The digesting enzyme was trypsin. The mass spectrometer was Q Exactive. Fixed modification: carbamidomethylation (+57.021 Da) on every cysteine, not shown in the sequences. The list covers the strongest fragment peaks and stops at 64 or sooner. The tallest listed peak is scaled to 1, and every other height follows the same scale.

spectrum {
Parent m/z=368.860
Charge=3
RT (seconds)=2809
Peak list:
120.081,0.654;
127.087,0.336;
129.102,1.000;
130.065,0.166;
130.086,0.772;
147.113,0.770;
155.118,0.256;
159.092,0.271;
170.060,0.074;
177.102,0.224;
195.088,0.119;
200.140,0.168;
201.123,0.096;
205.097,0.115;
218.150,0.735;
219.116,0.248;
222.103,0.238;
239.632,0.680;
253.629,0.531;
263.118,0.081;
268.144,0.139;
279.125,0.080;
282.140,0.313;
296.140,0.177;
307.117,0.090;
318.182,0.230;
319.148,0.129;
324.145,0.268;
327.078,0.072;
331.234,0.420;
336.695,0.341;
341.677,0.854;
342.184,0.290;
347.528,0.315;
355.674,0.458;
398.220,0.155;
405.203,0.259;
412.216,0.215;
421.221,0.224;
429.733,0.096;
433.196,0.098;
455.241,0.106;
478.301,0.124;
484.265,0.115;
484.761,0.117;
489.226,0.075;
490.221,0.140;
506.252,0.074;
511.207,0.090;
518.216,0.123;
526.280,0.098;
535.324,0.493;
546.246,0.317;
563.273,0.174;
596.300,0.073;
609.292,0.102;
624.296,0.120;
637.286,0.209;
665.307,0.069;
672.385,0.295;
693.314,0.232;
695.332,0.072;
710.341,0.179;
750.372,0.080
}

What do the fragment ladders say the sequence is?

The precursor at m/z 368.860 with charge 3+ has a neutral mass of 1103.558 Da.

y ladder, read from the C-terminal end, beginning with water plus a proton (19.018):
y1 147.113: +128.095 = K
y2 218.150: +71.037 = A
y3 331.234: +113.084 = L/I
y4 478.301: +147.067 = F
y5 535.324: +57.023 = G
y6 672.385: +137.061 = H
From the final y ion to the full peptide (MH+): 432.18 = a gap, not read here

That gives (432.18 Da)HGFLAK; these steps do not settle the rest. L is written for L/I.

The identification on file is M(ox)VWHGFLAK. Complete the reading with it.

The gap of 432.18 is M(ox)VW, calculated 432.183.
Peptide mass: 1103.559 Da (calculated).

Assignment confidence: 99%
Ions assigned: 120.081 immonium F | 129.102 y1-H2O+ | 130.086 y1-NH3+ | 147.113 y1+ | 159.092 immonium W | 200.140 y2-H2O+ | 201.123 y2-NH3+ | 218.150 y2+ | 219.116 a2+ | 318.182 internal GFL | 331.234 y3+ | 336.695 y6++ | 347.528 p-CH4SO+++ | 421.221 y7-NH3++ | 429.733 y7++ | 455.241 internal HGFL | 478.301 y4+ | 506.252 b4-CH4SO+ | 535.324 y5+ | 563.273 b5-CH4SO+ | 672.385 y6+ | 710.341 b6-CH4SO+